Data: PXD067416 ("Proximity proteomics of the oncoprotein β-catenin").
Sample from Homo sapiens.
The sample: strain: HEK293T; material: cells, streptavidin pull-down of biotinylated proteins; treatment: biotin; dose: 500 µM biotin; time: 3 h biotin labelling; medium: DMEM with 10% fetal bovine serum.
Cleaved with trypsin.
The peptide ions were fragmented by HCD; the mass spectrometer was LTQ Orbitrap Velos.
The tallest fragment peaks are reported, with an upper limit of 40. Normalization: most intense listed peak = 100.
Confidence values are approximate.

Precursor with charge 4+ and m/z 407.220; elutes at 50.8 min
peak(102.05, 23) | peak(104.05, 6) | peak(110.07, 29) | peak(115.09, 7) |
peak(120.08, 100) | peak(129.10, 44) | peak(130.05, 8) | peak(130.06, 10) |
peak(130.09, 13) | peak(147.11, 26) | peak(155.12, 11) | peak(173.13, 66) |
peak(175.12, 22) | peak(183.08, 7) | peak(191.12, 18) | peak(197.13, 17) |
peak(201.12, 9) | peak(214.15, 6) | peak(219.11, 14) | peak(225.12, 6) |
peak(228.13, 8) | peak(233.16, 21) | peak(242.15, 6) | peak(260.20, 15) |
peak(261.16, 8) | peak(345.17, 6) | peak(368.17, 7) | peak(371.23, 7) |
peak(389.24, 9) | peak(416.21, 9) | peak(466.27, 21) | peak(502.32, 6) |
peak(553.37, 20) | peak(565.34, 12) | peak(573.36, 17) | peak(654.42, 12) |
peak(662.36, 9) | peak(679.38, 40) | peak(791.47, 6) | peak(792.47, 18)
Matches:
- SKEAEAAFLNVYKR	0.99
Modifications: none | Elemental formula: C73H116N20O22 | Monoisotopic mass: 1624.8573 Da | Intensity explained: 37% | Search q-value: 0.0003 | Observed mass: 1624.851 Da | Order not fixed by the main ion series: S1-E3, E5-F8, Y12-K13
Ion assignments: {"immonium E": 102.05, "immonium F": 120.08, "y1": 175.12, "b3": 345.17, "b4": 416.21, "y3": 466.27, "y4": 565.34, "y5-NH3": 662.36, "y5": 679.38, "y6": 792.47}